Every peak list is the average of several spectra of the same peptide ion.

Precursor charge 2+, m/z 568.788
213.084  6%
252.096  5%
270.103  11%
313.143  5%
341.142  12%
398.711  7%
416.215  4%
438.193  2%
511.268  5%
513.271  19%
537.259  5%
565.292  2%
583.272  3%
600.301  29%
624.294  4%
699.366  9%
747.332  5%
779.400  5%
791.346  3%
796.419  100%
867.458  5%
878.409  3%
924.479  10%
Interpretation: DPGAPVSPPSGR (almost certain)
PTMs: none | Monoisotopic mass: 1135.5622 Da | Matched intensity: 96% | Residues whose order the peaks leave open: P9-R12
Identified fragments:
| m/z | ion |
|---|---|
| 213.084 | b2 |
| 252.096 | b3-H2O |
| 270.103 | b3 |
| 313.143 | a4 |
| 341.142 | b4 |
| 398.711 | y8++ |
| 416.215 | y4 |
| 438.193 | b5 |
| 511.268 | y11++ |
| 513.271 | y5 |
| 537.259 | b6 |
| 565.292 | internal-PVSPPS |
| 583.272 | y6-NH3 |
| 600.301 | y6 |
| 624.294 | b7 |
| 699.366 | y7 |
| 779.400 | y8-NH3 |
| 796.419 | y8 |
| 867.458 | y9 |
| 924.479 | y10 |

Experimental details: Origin (species): Zea mays. How were the ions fragmented? By CID.